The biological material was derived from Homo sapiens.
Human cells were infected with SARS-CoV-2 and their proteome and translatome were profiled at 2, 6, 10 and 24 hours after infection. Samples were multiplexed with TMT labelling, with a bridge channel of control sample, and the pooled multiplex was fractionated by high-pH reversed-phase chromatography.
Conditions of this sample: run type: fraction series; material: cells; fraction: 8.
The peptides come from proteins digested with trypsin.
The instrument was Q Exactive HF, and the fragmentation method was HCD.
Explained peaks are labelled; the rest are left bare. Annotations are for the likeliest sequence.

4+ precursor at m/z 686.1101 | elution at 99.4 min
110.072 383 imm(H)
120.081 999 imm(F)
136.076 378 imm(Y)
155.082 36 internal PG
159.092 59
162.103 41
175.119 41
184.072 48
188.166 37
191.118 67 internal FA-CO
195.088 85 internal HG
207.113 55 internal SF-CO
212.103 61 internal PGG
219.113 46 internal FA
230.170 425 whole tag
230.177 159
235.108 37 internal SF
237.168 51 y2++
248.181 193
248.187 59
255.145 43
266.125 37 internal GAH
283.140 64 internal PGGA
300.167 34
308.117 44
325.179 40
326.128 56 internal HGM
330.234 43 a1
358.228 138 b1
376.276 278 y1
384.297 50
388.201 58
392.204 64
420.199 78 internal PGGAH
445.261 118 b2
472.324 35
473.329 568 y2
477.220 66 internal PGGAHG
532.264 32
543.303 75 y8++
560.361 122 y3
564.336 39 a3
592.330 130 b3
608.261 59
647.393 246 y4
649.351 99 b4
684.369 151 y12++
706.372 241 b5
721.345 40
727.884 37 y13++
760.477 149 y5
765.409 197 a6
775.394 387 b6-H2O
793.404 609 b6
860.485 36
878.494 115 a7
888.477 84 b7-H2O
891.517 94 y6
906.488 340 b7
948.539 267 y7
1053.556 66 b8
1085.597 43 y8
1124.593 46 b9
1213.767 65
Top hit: [+229.1629]-QSFGGSLFAYSPGGAHGMLSSPK[+229.1629] (99%)
Modified residues: a TMT 6/10/11-plex tag on the N-terminus and a TMT 6/10/11-plex tag on K23 | Chemical formula: C118[13C]8H191N29[15N]2O35S | Calculated mass: 2740.4049 Da | Precursor mass error: +2.3 ppm | Explained intensity: 86% | Backbone bonds with an ion: 19 of 22 | Protein: AT-rich interactive domain-containing protein 3A (ARID3A, Q99856) | Location: 352-374 | Species: Homo sapiens | Residues whose order the peaks leave open: P12-A15